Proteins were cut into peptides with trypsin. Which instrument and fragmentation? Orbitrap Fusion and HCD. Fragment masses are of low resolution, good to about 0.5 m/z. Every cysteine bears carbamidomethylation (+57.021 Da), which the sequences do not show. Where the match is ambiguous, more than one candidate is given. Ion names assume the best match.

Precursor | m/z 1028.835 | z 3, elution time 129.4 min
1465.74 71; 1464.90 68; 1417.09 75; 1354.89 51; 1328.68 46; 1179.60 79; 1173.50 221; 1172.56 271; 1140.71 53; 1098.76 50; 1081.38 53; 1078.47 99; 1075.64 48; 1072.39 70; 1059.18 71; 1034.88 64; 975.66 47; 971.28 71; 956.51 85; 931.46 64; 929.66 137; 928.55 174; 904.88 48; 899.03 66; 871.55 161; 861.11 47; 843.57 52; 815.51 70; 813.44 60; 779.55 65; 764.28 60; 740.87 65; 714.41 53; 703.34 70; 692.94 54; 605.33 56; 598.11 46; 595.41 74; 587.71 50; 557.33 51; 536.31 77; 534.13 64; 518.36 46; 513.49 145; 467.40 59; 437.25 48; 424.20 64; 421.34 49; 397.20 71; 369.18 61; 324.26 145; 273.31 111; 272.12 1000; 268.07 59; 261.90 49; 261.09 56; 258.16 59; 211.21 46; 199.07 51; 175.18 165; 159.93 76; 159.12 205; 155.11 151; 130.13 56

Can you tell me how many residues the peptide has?
The peptide has 27 residues.

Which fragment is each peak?
159.12 Imm-W, 175.18 y1, 211.21 b2, 272.12 y2, 324.26 b3, 369.18 y3-18, 437.25 b4, 513.49 b10^2, 518.36 b5-18, 536.31 b5, 557.33 y5, 843.57 a8, 871.55 b8, 928.55 b9, 931.46 y8, 1078.47 y9, 1172.56 b11, 1173.50 b11 isotope, 1179.60 y10

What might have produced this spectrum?
IPIIVGDYGPM(+15.99)WVYPTSTFDCVVADPR
Estimated probability: 98%